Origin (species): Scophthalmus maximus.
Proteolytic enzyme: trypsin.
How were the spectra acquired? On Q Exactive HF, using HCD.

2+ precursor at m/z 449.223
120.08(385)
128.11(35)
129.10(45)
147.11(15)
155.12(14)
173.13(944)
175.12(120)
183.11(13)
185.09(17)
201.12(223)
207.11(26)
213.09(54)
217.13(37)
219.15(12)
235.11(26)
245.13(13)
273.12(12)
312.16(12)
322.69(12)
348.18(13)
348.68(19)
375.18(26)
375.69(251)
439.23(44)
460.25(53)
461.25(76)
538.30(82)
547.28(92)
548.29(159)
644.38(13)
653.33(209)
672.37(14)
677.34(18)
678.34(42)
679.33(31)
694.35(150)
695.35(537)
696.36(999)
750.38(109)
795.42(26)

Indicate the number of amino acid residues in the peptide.
Peptide length = 7 residues.

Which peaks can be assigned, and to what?
y1 +R: 175.12
y3 +YT: 439.23
y4 +V: 538.30
y5 +D: 653.33
y6 +P: 750.38
y6^2: 375.69
b2 +FP: 245.13
a2: 217.13
PDV internal: 312.16
imm. F: 120.08

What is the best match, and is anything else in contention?
FPDVYTR [highly likely, 90%]

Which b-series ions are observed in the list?
b2.

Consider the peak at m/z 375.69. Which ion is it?
The ion observed at m/z 375.69 is y6^2. It represents the last 6 residues (PDVYTR), charge 2+.